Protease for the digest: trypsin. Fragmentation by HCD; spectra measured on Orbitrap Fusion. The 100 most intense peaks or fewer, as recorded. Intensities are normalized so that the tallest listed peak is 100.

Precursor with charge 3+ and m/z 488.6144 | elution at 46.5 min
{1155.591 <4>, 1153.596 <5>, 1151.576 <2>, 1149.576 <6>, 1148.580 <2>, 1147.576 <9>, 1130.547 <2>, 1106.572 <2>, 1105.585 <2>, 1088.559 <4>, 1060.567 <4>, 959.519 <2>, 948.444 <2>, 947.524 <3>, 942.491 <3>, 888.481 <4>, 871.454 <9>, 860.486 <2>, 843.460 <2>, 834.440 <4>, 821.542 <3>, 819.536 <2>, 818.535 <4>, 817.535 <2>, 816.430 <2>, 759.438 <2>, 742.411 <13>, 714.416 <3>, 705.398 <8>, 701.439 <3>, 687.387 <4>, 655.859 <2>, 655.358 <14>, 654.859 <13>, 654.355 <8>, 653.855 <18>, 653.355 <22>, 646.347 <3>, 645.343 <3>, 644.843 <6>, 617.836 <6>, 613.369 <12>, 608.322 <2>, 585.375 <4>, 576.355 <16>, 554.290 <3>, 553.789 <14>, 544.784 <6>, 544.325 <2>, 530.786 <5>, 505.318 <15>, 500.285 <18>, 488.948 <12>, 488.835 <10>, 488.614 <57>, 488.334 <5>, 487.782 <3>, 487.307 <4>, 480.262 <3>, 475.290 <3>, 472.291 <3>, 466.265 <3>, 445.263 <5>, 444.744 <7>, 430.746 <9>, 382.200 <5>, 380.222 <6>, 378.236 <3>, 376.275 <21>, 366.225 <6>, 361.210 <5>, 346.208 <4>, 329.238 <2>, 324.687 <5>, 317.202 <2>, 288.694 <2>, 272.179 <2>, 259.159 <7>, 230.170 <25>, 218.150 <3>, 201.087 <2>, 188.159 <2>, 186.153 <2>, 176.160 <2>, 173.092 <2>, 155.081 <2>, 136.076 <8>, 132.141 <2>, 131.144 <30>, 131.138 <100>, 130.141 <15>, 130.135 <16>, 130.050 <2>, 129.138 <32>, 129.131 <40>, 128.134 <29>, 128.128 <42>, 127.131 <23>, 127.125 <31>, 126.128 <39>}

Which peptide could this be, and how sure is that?
(tmt)-MRLEEAEK(tmt) - firm, 99%

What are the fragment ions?
126.128 -> tag reporter, 127.125 -> tag reporter, 127.131 -> tag reporter, 128.128 -> tag reporter, 128.134 -> tag reporter, 129.131 -> tag reporter, 129.138 -> tag reporter, 130.135 -> tag reporter, 130.141 -> tag reporter, 131.138 -> tag reporter, 131.144 -> tag reporter, 132.141 -> tag reporter iso1, 230.170 -> intact tag, 259.159 -> b2(2+), 361.210 -> b1, 376.275 -> y1, 380.222 -> b4(2+), 444.744 -> b5(2+), 480.262 -> b6(2+), 487.307 -> y2-H2O, 488.614 -> p(3+), 488.948 -> p(3+) iso1, 500.285 -> b2-NH3, 505.318 -> y2, 544.784 -> b7(2+), 576.355 -> y3, 613.369 -> b3-NH3, 687.387 -> y4-H2O, 705.398 -> y4, 742.411 -> b4-NH3, 759.438 -> b4, 816.430 -> y5-H2O, 834.440 -> y5, 860.486 -> a5, 871.454 -> b5-NH3, 888.481 -> b5, 942.491 -> b6-NH3, 947.524 -> y6, 959.519 -> b6, 1060.567 -> a7, 1088.559 -> b7

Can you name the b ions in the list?
b1, b2, b4, b5, b6 and b7.